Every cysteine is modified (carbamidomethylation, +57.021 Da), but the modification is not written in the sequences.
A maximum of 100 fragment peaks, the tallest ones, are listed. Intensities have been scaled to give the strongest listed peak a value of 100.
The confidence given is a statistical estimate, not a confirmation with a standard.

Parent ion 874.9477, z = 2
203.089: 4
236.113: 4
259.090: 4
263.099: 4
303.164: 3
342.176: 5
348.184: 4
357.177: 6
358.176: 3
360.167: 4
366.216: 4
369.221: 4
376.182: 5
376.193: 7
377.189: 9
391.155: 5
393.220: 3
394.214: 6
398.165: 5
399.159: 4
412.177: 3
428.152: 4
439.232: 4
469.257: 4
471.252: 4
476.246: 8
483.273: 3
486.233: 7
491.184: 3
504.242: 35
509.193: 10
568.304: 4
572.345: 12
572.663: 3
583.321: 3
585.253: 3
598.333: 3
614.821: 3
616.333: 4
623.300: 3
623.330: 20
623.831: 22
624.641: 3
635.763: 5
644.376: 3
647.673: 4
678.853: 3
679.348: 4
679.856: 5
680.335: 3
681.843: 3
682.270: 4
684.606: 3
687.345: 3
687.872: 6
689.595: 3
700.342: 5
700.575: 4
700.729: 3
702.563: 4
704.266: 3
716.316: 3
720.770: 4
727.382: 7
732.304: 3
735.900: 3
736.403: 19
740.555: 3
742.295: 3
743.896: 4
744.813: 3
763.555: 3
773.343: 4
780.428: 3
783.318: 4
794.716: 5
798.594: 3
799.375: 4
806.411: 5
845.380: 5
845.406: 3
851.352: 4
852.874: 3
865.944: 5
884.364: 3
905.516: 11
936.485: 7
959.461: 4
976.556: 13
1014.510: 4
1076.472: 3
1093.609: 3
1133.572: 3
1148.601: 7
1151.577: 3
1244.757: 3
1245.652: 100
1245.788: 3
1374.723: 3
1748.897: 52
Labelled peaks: 572.345 y(5) | 905.516 y(8) +GLY | 976.556 y(9) +A | 1148.601 y(11) +GD | 1245.652 y(12) +P | 623.330 y(12)++ | 743.896 y(14)++ +IQ | 263.099 b(2) +FD | 376.182 b(3) +I | 504.242 b(4) +Q | 773.343 b(7) +PGD | 614.821 y(12)-NH3++ | 358.176 b(3)-H2O | 486.233 b(4)-H2O | 476.246 a(4) | 865.944 p-H2O++ | 1748.897 p | 357.177 int. DIQ | 398.165 int. QPGD | 623.831 y(12)++ isotope
Sequence: FDIQPGDAGLYINGLR - 90%
Modifications: none; Theoretical neutral mass: 1747.8893 Da; Precursor mass error: -4.8 ppm; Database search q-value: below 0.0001; Source protein: UDP-glucose ceramide glucosyltransferase-like 1 (UGGT2, A0AAA9RVW3); Residues: 368-383; Measured neutral mass: 1747.881 Da

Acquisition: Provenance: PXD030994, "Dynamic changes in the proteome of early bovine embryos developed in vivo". The sample was taken from Bos taurus. Protease used: trypsin. Mass spectrometer used: timsTOF Pro.